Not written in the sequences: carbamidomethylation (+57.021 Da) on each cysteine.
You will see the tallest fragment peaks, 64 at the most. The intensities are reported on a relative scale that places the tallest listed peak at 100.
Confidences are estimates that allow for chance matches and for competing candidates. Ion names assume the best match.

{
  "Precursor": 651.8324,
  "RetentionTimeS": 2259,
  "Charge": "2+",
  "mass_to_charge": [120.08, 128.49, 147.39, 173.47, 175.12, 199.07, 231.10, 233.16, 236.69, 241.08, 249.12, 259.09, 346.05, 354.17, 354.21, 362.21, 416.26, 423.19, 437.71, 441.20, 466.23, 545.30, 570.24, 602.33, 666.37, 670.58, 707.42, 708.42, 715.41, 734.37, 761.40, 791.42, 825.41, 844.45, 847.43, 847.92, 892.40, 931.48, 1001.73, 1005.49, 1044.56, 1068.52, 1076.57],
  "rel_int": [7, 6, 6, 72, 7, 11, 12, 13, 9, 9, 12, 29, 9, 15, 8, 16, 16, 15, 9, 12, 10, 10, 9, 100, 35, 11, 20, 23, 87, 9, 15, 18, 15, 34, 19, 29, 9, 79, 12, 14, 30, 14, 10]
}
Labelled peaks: y1 175.12, y3 416.26, y4 545.30, y5 602.33, y6 715.41, y7 844.45, y8 931.48, y9 1044.56, b2 259.09, b2-H2O 241.08, b3-H2O 354.17, b4-H2O 441.20, b5-H2O 570.24, a2 231.10
Peptide: EELSELGEQIR (prob. 0.99)
Modified residues: none
Molecular formula: C54H91N15O22
Theoretical neutral mass: 1301.6463 Da
Matched intensity: 50%
Backbone bonds with an ion: 8 of 10
Protein match: Adenosine 5'-monophosphoramidase (hnt1, B6K043)
Species: Schizosaccharomyces japonicus
Measured neutral mass: 1301.650 Da
Order taken from the database: Q9-I10

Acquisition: The material is from Schizosaccharomyces japonicus. Recorded for this sample: material: vegetative cells; genotype: Pab2-TurboID fusion; treatment: bait: Pab2-TurboID proximity labeling; extract: streptavidin enrichment of biotinylated proteins. Enzymatic digestion was performed using trypsin. Instrument: Orbitrap Fusion, HCD.